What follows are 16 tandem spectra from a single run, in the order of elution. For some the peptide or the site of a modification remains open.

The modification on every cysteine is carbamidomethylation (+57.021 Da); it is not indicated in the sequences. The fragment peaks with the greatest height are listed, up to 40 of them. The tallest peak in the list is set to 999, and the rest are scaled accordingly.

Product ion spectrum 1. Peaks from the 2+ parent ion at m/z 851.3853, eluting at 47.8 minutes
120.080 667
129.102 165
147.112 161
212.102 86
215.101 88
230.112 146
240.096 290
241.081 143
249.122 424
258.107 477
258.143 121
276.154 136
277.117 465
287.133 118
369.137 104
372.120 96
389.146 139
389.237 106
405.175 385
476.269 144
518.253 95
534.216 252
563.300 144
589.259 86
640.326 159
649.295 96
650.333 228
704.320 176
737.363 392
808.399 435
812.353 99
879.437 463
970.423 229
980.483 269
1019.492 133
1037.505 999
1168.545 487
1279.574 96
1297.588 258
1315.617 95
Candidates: not identified

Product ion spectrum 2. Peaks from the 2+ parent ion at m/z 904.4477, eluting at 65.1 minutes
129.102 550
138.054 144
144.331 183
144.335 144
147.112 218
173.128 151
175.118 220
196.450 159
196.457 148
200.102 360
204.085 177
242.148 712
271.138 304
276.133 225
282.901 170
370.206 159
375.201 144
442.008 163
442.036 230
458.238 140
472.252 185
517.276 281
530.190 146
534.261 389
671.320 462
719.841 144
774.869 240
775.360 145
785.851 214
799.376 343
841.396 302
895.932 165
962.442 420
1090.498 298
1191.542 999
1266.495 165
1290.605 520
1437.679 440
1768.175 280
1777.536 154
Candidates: unassigned

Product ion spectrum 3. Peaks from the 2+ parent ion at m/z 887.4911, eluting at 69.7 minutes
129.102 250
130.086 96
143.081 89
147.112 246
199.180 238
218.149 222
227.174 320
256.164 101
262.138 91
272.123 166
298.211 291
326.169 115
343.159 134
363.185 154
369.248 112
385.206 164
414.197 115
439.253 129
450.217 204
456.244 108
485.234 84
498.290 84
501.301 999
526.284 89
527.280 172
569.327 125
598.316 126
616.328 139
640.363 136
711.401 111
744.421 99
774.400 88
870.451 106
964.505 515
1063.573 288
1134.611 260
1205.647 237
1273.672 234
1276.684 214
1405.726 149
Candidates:
1) LLAAEAAAVGYKDPSVAK (0.90)
PTMs: none
Formula: C80H132N20O25
Order not fixed by the main ion series: G10-Y11, P14-V16
Peak labels:
501.301 y5
964.505 y9
227.174 b2
298.211 b3
1063.573 y10
1134.611 y11
129.102 y1-H2O
147.112 y1
199.180 a2
1205.647 y12
1273.672 b13
218.149 y2
1276.684 y13
272.123 AAE internal
385.206 LAAE internal
1405.726 y14
616.328 y6
640.363 b7
343.159 AAEA internal
598.316 y6-H2O
569.327 b6
369.248 b4
711.401 b8
256.164 LAA internal
744.421 y7
130.086 y1-NH3
143.081 AA internal
774.400 y16(2+)
498.290 b5

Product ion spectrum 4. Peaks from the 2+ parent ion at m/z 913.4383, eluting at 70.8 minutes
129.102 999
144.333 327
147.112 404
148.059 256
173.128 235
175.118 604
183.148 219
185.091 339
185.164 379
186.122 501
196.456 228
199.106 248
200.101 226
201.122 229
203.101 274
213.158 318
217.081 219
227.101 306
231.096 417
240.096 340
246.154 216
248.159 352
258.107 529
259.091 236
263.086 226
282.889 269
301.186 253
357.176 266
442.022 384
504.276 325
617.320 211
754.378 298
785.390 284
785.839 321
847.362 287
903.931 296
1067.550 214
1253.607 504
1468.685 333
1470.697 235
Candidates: no peptide assigned

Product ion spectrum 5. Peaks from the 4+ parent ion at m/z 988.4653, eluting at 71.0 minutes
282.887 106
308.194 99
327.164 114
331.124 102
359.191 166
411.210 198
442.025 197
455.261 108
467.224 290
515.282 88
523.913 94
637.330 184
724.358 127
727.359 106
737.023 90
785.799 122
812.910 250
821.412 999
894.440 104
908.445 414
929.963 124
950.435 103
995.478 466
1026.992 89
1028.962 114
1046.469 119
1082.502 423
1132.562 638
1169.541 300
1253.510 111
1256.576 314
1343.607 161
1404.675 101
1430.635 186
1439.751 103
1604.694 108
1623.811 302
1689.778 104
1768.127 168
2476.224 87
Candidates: not identified

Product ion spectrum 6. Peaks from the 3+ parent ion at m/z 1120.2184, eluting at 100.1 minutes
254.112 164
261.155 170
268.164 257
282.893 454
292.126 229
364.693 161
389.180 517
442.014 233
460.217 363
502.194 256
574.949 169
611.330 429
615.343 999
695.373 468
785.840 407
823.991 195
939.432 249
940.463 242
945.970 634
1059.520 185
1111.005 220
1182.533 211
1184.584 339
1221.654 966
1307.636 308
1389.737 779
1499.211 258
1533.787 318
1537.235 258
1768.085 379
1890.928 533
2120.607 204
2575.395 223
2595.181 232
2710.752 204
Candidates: no confident match

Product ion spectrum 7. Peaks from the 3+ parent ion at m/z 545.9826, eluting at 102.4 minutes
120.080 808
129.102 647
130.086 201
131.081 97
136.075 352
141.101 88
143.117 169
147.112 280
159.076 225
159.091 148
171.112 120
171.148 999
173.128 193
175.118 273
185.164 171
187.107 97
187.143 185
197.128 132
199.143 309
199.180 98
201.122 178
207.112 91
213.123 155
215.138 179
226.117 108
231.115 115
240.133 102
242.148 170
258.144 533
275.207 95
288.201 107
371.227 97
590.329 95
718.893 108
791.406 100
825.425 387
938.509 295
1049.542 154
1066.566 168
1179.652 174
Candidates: no reliable match

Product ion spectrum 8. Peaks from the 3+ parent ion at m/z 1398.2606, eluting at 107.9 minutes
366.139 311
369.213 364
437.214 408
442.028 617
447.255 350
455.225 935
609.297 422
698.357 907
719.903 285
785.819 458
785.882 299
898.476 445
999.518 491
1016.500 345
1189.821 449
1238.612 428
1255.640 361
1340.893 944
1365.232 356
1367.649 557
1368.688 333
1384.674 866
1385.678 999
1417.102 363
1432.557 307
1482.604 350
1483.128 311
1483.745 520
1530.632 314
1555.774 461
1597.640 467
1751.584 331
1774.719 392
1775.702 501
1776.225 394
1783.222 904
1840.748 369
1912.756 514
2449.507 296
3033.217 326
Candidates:
1) SYHLTQNDSQDAGADQSDPDDEVASLASSSGNCGARSSHR (0.55)
2) another sequence or form (0.45)
Peak labels:
1776.225 b35(2+)
1417.102 y28(2+)

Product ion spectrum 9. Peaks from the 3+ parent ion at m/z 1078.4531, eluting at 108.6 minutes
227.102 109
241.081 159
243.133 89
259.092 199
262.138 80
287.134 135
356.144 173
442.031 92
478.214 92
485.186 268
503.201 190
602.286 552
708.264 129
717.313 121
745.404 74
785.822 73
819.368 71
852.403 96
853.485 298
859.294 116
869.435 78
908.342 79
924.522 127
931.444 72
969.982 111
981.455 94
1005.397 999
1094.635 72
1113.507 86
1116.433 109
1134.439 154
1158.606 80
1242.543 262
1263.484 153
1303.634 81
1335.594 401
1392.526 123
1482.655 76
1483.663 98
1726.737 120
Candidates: no reliable match

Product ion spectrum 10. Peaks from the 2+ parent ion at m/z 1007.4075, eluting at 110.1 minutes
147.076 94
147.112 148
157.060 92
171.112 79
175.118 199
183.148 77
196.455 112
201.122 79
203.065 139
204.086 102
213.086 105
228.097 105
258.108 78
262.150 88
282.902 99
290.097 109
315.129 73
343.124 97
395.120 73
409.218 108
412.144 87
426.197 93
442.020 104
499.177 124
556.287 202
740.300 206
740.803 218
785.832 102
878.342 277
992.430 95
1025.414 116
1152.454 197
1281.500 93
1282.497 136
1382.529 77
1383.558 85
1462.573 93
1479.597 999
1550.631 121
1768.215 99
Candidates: unknown

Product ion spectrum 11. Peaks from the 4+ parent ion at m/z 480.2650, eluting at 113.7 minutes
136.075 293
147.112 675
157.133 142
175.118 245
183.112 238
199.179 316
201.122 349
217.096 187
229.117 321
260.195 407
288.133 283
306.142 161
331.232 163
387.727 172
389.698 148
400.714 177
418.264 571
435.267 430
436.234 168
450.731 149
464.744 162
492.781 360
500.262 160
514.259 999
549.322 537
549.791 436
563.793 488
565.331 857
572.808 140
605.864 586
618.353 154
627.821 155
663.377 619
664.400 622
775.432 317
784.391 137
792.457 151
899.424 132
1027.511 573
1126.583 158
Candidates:
1) KDADREIAAGVQVFSALK (0.90)
PTMs: none
Formula: C84H140N24O27
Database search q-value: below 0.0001
Order not fixed by the main ion series: K1-G10
Peak labels:
514.259 b10(2+)
565.331 y5
147.112 y1
664.400 y6
1027.511 b10
418.264 y4
563.793 b11(2+)
260.195 y2
201.122 y4-NH3(2+)
775.432 y7-NH3
288.133 FSA-H2O internal
387.727 y7-H2O(2+)
331.232 y3
306.142 FSA internal
1126.583 b11
627.821 b12(2+)
792.457 y7

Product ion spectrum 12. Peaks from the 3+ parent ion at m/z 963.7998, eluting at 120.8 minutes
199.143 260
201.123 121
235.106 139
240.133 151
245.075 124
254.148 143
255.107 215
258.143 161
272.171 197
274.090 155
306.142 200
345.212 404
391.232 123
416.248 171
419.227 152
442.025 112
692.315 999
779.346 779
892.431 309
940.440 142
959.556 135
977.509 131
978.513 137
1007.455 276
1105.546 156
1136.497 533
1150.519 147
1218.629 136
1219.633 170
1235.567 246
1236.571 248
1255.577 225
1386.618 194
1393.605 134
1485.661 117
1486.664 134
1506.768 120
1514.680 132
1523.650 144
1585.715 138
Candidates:
1) VVLQSGKDDYINASYVEDLSPYCPR selected as M+1 (0.90)
PTMs: only the fixed ones
Formula: C127H194N32O43S
Order not fixed by the main ion series: L3-Y10, N12-A13, S14-Y15, P21-C23, P24-R25
Peak labels:
692.315 y5
779.346 y6
1136.497 y9
892.431 y7
1007.455 y8
199.143 b2
1236.571 y10 iso1
1235.567 y10
272.171 y2
1219.633 b11 iso1
1105.546 b10
1218.629 b11
1486.664 y12 iso1
245.075 ED internal
201.123 LS internal
1485.661 y12

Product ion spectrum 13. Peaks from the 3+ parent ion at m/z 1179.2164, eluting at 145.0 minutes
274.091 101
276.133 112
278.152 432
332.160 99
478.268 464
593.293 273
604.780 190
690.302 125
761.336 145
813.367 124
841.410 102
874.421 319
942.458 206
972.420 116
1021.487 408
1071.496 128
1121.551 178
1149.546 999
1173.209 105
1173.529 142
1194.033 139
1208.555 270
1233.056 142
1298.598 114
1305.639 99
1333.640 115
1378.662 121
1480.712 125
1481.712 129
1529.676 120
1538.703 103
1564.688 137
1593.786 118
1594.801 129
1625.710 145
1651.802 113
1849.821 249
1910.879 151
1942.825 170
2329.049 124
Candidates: unidentified

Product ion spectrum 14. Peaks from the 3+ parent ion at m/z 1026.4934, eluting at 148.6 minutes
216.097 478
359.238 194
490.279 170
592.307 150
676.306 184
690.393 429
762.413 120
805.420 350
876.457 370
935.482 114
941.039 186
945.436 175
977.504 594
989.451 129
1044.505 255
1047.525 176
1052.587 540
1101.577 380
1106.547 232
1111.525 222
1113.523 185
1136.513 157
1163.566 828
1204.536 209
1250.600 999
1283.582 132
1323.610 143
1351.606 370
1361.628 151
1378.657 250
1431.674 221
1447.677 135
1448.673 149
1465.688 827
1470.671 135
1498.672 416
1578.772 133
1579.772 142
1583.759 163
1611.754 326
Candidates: not identified

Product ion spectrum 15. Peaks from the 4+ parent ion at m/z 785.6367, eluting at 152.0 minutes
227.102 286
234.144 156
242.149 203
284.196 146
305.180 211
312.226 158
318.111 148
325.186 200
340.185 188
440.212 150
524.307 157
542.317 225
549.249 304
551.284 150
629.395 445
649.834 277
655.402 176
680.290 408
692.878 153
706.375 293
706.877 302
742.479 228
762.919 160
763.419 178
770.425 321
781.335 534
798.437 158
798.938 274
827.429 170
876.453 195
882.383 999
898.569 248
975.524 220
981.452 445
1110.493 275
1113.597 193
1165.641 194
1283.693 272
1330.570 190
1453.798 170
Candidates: no reliable match

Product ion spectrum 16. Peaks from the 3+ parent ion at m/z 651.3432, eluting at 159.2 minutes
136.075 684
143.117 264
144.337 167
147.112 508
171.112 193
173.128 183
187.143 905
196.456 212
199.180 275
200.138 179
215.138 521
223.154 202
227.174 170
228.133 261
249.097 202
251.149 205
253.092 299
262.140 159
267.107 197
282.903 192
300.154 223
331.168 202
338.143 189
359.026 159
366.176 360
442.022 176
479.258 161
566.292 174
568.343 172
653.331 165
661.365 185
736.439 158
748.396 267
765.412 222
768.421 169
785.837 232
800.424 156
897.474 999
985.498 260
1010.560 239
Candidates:
1) DHLLSISLSGYINYLDK selected as M+1 (0.90)
PTMs: none
Formula: C89H139N21O28
Order not fixed by the main ion series: D1-H2, I6-S9, G10-Y11, I12-L15
Peak labels:
136.075 Y immonium
147.112 y1
366.176 b3
253.092 b2
748.396 b7-H2O
985.498 y8
765.412 y6
661.365 b6-H2O
566.292 b5
479.258 b4
262.140 y2

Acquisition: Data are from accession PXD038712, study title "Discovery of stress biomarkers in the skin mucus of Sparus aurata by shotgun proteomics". Sample species: Sparus aurata. Proteolysis: trypsin. Note that the instrument was Q Exactive.